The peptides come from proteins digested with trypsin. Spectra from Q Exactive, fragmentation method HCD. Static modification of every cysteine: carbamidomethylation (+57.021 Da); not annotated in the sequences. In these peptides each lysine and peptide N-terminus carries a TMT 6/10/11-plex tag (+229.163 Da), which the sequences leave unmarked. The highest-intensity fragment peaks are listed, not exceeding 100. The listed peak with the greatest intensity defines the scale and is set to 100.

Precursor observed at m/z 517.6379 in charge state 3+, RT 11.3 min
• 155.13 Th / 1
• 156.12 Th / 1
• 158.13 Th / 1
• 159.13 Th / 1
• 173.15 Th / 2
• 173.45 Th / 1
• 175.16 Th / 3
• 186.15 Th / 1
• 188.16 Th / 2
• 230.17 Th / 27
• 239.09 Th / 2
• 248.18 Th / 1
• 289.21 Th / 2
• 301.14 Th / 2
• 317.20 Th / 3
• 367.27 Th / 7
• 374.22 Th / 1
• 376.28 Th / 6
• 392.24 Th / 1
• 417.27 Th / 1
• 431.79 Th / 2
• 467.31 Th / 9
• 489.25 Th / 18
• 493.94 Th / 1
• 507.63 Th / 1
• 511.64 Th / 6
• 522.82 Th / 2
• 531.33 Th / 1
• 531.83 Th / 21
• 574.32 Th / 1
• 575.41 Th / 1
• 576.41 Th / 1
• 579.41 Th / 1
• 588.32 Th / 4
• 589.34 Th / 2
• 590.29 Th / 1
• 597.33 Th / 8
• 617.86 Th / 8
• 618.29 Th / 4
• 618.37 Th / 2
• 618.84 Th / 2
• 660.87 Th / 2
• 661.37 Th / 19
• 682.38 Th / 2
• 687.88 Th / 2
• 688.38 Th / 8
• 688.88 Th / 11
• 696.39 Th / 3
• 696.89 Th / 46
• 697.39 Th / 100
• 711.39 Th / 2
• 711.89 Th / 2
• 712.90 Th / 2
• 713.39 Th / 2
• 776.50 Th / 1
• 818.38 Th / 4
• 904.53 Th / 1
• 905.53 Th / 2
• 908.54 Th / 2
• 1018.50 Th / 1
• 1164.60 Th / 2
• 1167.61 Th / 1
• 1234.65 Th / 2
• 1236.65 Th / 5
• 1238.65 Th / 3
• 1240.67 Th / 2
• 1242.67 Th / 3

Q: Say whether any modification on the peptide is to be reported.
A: Negative.

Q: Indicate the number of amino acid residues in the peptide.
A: Number of residues: 8.

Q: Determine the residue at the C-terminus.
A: Residue: lysine (K).

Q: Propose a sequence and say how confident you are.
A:
#1 SGDEAEKK	very strong

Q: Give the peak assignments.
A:
y1	376.28
y2++	367.27
y3++	431.79
y4++	467.31
y5++	531.83
y6++	589.34
y7++	617.86
b1	317.20
b2	374.22
b3	489.25
b4	618.29
b6	818.38
b7++	588.32
y5-H2O++	522.82
a1	289.21
precursor-H2O+++	511.64
tag ion	230.17

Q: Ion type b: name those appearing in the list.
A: b1, b2, b3, b4, b6 and b7.